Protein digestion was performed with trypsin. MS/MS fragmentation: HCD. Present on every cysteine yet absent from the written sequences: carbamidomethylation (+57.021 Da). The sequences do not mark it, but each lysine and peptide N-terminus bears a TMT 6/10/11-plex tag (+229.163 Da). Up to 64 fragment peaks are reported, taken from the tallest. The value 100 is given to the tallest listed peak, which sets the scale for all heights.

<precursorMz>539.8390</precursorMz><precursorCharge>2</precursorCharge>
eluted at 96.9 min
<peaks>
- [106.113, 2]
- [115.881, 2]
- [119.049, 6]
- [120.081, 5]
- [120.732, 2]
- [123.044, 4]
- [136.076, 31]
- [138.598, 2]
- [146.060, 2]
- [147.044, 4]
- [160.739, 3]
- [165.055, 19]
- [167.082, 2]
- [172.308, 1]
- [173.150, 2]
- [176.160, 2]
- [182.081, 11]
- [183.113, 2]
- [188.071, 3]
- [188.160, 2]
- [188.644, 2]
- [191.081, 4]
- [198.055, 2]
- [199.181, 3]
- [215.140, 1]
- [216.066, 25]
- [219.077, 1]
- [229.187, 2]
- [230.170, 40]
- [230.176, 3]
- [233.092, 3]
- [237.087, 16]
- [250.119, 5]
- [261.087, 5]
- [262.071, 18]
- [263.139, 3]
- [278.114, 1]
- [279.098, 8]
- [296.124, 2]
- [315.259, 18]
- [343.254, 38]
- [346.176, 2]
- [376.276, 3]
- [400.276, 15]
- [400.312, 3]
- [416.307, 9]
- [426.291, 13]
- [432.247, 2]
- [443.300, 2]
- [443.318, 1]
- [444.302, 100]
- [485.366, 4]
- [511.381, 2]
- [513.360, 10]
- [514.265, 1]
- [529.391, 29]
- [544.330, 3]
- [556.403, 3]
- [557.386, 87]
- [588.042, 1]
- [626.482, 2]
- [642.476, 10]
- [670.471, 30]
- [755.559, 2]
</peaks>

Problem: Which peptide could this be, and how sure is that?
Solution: LTLLINY, secure

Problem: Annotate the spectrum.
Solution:
136.076  immonium Y
182.081  y1
215.140  int. TL
230.170  intact tag
278.114  y2-H2O
279.098  y2-NH3
296.124  y2
315.259  a1
343.254  b1
416.307  a2
426.291  b2-H2O
444.302  b2
529.391  a3
557.386  b3
642.476  a4
670.471  b4

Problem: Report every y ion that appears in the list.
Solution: y1 and y2.

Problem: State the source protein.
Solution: Nipped-B protein (Nipped-B, Q7PLI2), residues 561 to 567 (other genes whose proteins hold it: 1).

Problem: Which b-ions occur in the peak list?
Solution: b1, b2, b3 and b4.

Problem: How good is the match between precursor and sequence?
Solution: The error is -0.2 ppm, given a calculated m/z of 539.8391.